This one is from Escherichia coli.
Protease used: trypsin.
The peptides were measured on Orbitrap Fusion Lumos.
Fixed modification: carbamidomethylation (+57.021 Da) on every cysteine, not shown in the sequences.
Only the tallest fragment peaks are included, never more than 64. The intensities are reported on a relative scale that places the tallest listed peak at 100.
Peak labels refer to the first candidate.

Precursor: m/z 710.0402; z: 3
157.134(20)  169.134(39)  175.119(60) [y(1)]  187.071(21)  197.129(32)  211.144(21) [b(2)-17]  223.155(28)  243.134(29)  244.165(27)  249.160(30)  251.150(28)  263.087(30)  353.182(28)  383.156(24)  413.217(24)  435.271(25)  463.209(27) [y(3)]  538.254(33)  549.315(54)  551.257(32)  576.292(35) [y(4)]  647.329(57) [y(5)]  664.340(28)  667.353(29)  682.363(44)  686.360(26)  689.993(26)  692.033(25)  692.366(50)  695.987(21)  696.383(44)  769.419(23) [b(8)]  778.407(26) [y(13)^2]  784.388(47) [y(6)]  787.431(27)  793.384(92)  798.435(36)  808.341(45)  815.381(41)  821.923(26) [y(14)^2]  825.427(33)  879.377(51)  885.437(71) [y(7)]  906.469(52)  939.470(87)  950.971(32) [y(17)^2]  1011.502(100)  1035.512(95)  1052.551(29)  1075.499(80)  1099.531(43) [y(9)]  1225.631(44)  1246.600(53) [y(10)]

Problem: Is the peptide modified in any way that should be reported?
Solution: Negative.

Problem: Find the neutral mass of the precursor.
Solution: Neutral mass: 2127.099 Da; formula: (m/z − 1.00728) × 3.

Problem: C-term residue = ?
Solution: It is arginine (R).

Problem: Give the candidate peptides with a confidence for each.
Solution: KVSGNSPVIFDVTHALQCR
Confidence: near certain

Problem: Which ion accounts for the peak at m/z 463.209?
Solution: Ion y(3) is the peak at m/z 463.209: the last 3 residues (QCR), charge 1+.

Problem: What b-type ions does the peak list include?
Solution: b8.

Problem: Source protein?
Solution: 2-dehydro-3-deoxyphosphooctonate aldolase (kdsA, Q8XDE7), residues 189 to 207.